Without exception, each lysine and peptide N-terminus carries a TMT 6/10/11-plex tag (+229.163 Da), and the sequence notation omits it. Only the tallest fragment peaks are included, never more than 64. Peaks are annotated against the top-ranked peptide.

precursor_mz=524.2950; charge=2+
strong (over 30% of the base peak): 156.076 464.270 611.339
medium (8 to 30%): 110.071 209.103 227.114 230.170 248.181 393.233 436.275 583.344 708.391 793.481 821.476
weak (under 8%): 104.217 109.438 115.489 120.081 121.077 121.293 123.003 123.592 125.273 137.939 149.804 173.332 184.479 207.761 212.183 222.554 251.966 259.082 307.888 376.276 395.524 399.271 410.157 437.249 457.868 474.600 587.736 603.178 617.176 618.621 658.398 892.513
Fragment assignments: 156.08 y1 | 227.11 y2 | 437.25 y4 | 393.23 b1 | 464.27 b2 | 611.34 b3 | 708.39 b4 | 821.48 b5 | 892.51 b6 | 209.10 y2-H2O | 436.28 a2 | 583.34 a3 | 793.48 a5 | 110.07 immonium H | 120.08 immonium F | 230.17 whole tag
Candidate peptides: {"YAFPLAH": "firm"}
PTMs: only the fixed ones
Chemical formula: C49[13C]4H75N10[15N]O11
Monoisotopic mass: 1046.5752 Da
Precursor mass error: +0.2 ppm
Matched intensity: 79%
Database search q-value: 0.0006

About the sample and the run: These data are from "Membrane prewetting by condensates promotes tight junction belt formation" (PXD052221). Species: Canis lupus familiaris. Recorded for this sample: strain: MDCK-II. Digestion: trypsin. Spectra from Orbitrap Fusion Lumos.